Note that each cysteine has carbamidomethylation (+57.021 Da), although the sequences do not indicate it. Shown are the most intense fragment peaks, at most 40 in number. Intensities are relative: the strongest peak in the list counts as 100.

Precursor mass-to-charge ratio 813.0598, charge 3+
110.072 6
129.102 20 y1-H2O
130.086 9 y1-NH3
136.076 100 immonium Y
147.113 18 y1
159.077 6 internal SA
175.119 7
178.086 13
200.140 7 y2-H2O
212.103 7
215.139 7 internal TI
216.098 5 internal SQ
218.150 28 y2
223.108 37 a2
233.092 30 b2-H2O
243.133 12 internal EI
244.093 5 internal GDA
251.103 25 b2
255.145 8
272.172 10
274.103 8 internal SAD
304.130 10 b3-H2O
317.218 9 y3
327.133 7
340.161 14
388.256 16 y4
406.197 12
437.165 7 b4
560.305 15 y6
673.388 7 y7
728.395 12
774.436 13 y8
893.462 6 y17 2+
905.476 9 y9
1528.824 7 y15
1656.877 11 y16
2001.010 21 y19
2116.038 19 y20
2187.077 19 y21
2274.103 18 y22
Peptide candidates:
#1 YSADSQEQGRPAEIMTIGDAVAK (99%)
Modifications: none
Theoretical neutral mass: 2436.1591 Da
Error: -0.6 ppm
Bond coverage: 15 of 22
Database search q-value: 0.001
Organism: Spodoptera frugiperda
Observed mass: 2436.158 Da
Order taken from the database: S5-Q6, G9-I14, G18-D19

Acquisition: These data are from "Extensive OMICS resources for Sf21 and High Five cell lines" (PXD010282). Species listed for the study: Spodoptera frugiperda and Trichoplusia ni. Sample details: strain: Sf21; material: cells; extract: tryptic peptides, high pH reversed-phase prefractionated; method: MaxQuant Andromeda peak list, HCD FTMS. The protease here was trypsin. Processing: isotope clusters collapsed and converted to charge 1; other peaks left as measured.